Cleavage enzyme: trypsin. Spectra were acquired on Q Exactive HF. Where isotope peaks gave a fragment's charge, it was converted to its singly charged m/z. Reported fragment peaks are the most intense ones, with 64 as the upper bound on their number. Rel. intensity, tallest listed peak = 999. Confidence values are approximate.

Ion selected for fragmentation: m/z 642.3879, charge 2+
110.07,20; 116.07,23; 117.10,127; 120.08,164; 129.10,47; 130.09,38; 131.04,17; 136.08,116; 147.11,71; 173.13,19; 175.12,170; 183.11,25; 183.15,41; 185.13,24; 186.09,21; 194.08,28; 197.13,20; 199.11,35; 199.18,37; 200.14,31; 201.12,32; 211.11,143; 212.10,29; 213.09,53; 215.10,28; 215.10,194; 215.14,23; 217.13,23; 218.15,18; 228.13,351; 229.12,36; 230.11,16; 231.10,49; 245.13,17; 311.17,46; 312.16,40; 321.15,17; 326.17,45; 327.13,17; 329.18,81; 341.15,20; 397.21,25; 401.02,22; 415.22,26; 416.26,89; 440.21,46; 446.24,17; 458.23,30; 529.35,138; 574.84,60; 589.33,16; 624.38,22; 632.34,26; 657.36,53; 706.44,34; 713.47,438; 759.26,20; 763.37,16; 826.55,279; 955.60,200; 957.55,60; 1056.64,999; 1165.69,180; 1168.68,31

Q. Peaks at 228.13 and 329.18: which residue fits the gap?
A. Spacing 101.05 -> threonine (T), residue mass 101.05.

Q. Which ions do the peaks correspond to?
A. {"y1": 175.12, "y3": 416.26, "y4": 529.35, "y6": 713.47, "y7": 826.55, "y8": 955.60, "y9": 1056.64, "b2": 228.13, "b3": 329.18, "b4": 458.23, "b2-NH3": 211.11, "b3-H2O": 311.17, "b3-NH3": 312.16, "b4-H2O": 440.21, "a2": 200.14, "int. IA": 185.13, "int. QT-H2O": 212.10, "int. TE-H2O": 213.09, "int. QT": 230.11, "int. TE": 231.10, "int. TEIA": 415.22}

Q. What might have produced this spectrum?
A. VQTEIALLLQR 0.99

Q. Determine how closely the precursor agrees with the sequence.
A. The m/z calculates to 642.3877, so the error is +0.3 ppm.

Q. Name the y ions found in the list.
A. y1, y3, y4, y6, y7, y8 and y9.

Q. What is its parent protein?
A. Mitogen-activated protein kinase kinase kinase 7 (MAP3K7, O43318), residues 536 to 546.